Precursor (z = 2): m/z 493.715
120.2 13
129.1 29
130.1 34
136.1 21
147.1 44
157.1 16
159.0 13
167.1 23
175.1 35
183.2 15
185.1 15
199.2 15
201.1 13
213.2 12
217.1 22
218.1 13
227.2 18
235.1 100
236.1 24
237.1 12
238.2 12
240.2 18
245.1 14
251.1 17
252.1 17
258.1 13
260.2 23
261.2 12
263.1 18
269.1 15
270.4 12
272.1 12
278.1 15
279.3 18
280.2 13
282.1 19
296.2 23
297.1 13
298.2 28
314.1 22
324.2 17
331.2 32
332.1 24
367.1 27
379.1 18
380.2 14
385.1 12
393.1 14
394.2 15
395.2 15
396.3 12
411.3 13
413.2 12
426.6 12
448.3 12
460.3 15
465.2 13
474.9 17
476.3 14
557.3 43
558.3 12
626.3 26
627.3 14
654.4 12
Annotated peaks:
ion	m/z
y1-H2O	129.1
y1-NH3	130.1
y1	147.1
a2	235.1
b2-H2O	245.1
y2	260.2
b2	263.1
y3	331.2
y4	460.3
y5	557.3
y6-H3PO4	626.3
y6-H3PO4 M+1	627.3
Potential peptides:
1. DFS[Phospho]PEALK | high, 99%
PTMs: phosphorylation on S3; Matched intensity: 32%; Source protein: Eukaryotic translation initiation factor 3 subunit H (Eif3h, Q91WK2); Taxon: Mus musculus; Order taken from the database: D1-F2

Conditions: Sample origin: Mus musculus. Measurements were performed with Orbitrap Fusion Lumos as the instrument. Fragment masses are of low resolution, good to about 0.5 m/z.